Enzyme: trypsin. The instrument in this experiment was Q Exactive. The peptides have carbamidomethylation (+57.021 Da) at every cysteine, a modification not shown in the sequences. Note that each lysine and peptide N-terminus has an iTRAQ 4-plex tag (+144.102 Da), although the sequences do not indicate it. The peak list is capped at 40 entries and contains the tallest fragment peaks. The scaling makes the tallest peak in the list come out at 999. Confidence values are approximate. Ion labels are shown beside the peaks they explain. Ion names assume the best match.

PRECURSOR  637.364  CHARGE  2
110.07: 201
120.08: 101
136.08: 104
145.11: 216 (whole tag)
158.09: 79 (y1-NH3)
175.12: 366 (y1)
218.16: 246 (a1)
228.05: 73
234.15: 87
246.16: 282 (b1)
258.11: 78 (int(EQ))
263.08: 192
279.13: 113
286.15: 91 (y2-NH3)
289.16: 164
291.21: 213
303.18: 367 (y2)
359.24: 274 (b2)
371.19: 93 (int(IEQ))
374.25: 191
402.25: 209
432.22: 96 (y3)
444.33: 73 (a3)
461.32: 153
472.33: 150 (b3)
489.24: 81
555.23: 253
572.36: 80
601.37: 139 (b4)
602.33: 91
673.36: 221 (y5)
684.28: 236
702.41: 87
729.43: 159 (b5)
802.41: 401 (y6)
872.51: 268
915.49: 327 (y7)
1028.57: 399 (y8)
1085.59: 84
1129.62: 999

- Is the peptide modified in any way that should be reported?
  No reportable modification.

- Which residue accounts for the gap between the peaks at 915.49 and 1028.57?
  That is a gap of 113.08, so it matches leucine or isoleucine (L/I) (residue mass 113.08).

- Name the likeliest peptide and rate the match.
  TLIEQIEQR
Confidence in the match: almost certain, 99%
Runners-up: n/a

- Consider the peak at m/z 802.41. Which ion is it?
  The peak at m/z 802.41 comes from y6, that is, the last 6 residues (EQIEQR), charge 1+.

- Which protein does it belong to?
  Conserved oligomeric Golgi complex subunit 3 (Cog3, Q8CI04), residues 301 to 309.

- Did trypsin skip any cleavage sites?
  Zero missed sites.